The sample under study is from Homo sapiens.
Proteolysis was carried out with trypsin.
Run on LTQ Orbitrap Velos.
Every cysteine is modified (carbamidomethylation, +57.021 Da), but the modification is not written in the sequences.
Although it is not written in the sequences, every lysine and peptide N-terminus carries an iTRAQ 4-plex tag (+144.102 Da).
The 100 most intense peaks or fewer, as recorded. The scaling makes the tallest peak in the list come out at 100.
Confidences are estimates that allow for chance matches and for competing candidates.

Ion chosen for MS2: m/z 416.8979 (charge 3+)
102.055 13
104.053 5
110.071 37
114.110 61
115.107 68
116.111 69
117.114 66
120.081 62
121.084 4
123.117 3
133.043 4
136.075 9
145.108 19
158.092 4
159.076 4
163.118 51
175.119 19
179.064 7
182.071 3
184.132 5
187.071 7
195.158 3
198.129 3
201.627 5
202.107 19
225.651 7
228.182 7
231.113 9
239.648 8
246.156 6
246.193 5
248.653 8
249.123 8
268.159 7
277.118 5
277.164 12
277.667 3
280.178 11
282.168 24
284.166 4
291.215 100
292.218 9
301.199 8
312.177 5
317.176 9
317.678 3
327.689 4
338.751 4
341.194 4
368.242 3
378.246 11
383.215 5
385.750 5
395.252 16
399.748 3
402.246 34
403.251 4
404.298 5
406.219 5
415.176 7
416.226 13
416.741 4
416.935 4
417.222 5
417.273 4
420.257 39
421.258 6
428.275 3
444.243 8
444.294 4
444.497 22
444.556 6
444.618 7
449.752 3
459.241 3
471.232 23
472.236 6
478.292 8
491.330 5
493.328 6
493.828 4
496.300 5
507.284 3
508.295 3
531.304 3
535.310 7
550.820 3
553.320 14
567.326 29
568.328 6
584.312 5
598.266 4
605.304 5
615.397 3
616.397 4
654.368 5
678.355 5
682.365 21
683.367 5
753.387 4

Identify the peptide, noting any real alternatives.
HLTGEFEK (prob. 0.99)

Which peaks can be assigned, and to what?
291.215  y1
420.257  y2
567.326  y3
284.166  y3 2+
753.387  y5
282.168  b1
395.252  b2
198.129  b2 2+
496.300  b3
248.653  b3 2+
553.320  b4
277.164  b4 2+
682.365  b5
402.246  y2-H2O
201.627  y2-H2O 2+
678.355  y4-H2O
478.292  b3-H2O
239.648  b3-H2O 2+
535.310  b4-H2O
268.159  b4-H2O 2+
654.368  a5
159.076  int(TG)
187.071  int(GE)
249.123  int(EF-CO)
277.118  int(EF)
102.055  immonium E
110.071  immonium H
120.081  immonium F
145.108  cleaved tag
114.110  reporter ion
115.107  reporter ion
116.111  reporter ion
117.114  reporter ion
121.084  immonium F isotope
277.667  b4 2+ isotope
292.218  y1 isotope
403.251  y2-H2O isotope
421.258  y2 isotope
568.328  y3 isotope
683.367  b5 isotope